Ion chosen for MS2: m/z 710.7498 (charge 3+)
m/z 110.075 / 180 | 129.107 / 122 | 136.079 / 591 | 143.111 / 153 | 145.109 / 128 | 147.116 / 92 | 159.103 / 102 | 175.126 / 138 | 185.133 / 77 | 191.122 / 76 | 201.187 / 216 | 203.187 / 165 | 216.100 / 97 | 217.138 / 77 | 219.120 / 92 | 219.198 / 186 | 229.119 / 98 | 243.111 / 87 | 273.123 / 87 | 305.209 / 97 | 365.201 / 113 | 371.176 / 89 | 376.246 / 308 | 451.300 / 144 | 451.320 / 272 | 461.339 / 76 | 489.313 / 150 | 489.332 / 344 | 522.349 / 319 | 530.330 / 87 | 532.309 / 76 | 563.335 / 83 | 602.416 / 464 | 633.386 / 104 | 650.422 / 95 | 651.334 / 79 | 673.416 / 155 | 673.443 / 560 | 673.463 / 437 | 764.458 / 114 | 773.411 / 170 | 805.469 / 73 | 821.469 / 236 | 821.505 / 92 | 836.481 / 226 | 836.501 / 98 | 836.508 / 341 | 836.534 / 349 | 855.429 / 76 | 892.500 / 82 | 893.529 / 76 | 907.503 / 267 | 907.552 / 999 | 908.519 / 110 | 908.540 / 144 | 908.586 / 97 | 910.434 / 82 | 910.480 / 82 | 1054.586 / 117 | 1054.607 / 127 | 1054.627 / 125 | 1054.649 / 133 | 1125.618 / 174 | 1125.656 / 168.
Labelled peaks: y1 +K(itraq8) (451.320); y2 +A (522.349); y3 +Q (650.422); y4 +N (764.458); y5 +G (821.469); y6 +A (892.500); b1 +(itraq8)-A (376.246); b2 +L (489.332); b3 +L (602.416); b4 +A (673.463); b5 +Y (836.508); b6 +A (907.552); b7 +F (1054.627); b8 +A (1125.656); y3-NH3 (633.386); a2 (461.339); whole tag (305.209)
Call: (itraq8)-ALLAYAFALAGNQAK(itraq8)
Confidence in the match: 99%
Monoisotopic mass: 2129.2458 Da | Precursor mass error: -8.6 ppm | Share of listed intensity explained: 40% | Protein's organism: Felis catus | Residues whose order the peaks leave open: none

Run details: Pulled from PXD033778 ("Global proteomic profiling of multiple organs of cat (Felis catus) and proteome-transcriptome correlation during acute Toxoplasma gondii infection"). Sample species: Felis catus. The sample: time: 7 days post-infection. Digestion enzyme: trypsin. What were the spectra measured on? TripleTOF 5600.